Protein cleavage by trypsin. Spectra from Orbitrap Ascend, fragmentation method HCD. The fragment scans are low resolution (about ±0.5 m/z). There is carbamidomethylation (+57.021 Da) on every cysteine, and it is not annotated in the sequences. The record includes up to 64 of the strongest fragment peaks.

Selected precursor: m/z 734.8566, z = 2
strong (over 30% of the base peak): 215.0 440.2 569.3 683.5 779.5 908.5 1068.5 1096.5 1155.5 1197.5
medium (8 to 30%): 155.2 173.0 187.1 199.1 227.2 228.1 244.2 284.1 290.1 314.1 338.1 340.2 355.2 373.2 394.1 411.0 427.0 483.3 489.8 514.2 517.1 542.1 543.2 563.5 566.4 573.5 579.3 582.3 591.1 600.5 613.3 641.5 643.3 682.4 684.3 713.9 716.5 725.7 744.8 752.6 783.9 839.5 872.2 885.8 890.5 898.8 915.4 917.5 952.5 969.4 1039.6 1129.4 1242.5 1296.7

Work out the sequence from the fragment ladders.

The neutral mass of the precursor (m/z 734.8566, 2+) is 1467.699 Da.

y ladder, starting at 19.018 for water plus a proton, read from the C-terminus:
y(n) 155.2: +136.2 = residues not identified by this step
y(n) 284.1: +128.9 = E
y(n) 440.2: +156.1 = a gap that may be R, or G + V (this step gives no order)
y(n) 569.3: +129.1 = E
y(n) 682.4: +113.1 = L/I
y(n) 779.5: +97.1 = P
y(n) 908.5: +129.0 = E
y(n) 1068.5: +160.0 = C(+57.02)
y(n) 1155.5: +87.0 = S
MH+ exceeds the last y ion by 313.2, corresponding to residues not identified by this step

Take a proton (1.007) as the start and read the b series from the N-terminus:
b2 215.0: +214.0 = a gap that may be D + V, or L/I + T (this step gives no order)
b3 314.1: +99.1 = V

These singly charged ions give only part of the sequence: [gap 214.0]VSCEPLE[gap 156.1]E[gap 136.2]. L is written for L/I.

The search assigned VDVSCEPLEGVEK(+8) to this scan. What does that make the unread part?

VD accounts for the 214.0 gap (calc. 214.095).
GV accounts for the 156.1 gap (calc. 156.090).
K(+8) accounts for the 136.2 gap (calc. 136.109).
Calculated mass 1467.701 Da; observed 1467.699 Da.

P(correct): 99%
Labelled peaks:
155.2 y1
284.1 y2
440.2 y4
569.3 y5
682.4 y6
779.5 y7
908.5 y8
1068.5 y9
1155.5 y10
215.0 b2
314.1 b3
890.5 y8-18
187.1 a2
373.2 a4